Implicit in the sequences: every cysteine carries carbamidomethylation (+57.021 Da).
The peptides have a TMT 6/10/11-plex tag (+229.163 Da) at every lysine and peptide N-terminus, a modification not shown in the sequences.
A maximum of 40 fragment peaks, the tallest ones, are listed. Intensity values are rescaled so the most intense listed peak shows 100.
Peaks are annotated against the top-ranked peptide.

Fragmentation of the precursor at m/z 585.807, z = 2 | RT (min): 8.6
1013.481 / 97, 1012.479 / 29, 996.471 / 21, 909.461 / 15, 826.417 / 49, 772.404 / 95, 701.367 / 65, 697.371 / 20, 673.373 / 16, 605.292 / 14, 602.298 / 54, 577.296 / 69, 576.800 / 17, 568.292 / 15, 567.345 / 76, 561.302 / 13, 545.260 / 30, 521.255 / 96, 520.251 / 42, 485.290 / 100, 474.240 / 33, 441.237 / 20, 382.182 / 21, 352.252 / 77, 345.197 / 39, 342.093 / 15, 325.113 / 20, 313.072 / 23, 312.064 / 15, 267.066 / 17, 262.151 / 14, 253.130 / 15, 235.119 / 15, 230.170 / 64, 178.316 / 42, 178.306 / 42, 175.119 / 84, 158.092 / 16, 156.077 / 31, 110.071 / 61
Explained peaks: 175.119: y(1), 262.151: y(2), 697.371: y(6), 826.417: y(7), 345.197: b(1), 474.240: b(2), 602.298: b(3), 701.367: b(4), 772.404: b(5), 909.461: b(6), 158.092: y(1)-NH3, 382.182: y(3)-NH3, 673.373: a(4), 576.800: precursor-H2O²⁺, 577.296: precursor-NH3²⁺, 110.071: imm(H), 230.170: cleaved tag
Peptide matches:
  DEQVAHSR (99%)
Theoretical neutral mass: 1169.5992 Da; Neutral mass: 1169.599 Da; Order not shown by the fragments: none

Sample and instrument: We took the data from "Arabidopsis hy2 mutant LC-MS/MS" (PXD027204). The sample derives from Arabidopsis thaliana. Experimental condition: strain: Col-4; material: seedlings; genotype: wild type; medium: half-strength Murashige and Skoog, 1% sucrose, agar; fraction: 5. The peptides result from digestion with trypsin. Instrument: Orbitrap Fusion Lumos; fragmentation: HCD.